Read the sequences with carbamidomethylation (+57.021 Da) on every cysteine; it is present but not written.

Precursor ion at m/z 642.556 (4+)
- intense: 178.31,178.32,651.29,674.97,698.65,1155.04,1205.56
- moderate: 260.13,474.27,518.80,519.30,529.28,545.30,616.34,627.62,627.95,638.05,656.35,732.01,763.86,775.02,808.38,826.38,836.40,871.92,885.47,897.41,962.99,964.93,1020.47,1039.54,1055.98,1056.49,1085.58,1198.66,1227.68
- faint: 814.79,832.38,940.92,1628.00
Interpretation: GANAGHATEANMDRLDGAGAAAAVEAR (90%)
Theoretical neutral mass: 2566.1943 Da
Matched intensity: 64%
Backbone bonds with an ion: 11 of 26
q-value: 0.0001
Observed mass: 2566.195 Da
Identified fragments: c3 at 260.13; y4 at 474.27; z5 at 529.28; y5 at 545.30; y6 at 616.34; b20^3 at 627.62; b20^3 iso1 at 627.95; parent-18^4 at 638.05; b21^3 at 651.29; z14^2 at 656.35; b22^3 at 674.97; b23^3 at 698.65; c15^2 at 763.86; z25^3 at 808.38; c9 at 826.38; z17^2 at 836.40; z18^2 at 871.92; c10 at 897.41; b20^2 at 940.92; c22^2 at 1020.47; c23^2 at 1055.98; c23^2 iso1 at 1056.49; z24^2 at 1155.04; c26^2 at 1205.56

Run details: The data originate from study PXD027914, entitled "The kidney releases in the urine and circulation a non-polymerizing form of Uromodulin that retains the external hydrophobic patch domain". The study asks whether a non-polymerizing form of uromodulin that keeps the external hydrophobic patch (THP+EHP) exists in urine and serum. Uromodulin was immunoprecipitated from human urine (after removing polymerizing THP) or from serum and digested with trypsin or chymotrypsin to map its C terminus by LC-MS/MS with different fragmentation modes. Recorded for this sample: organism: Homo sapiens; method: Orbitrap Fusion Lumos, trypsin digest, EThcD. Proteins were cut into peptides with trypsin. Fragmentation used: EThcD.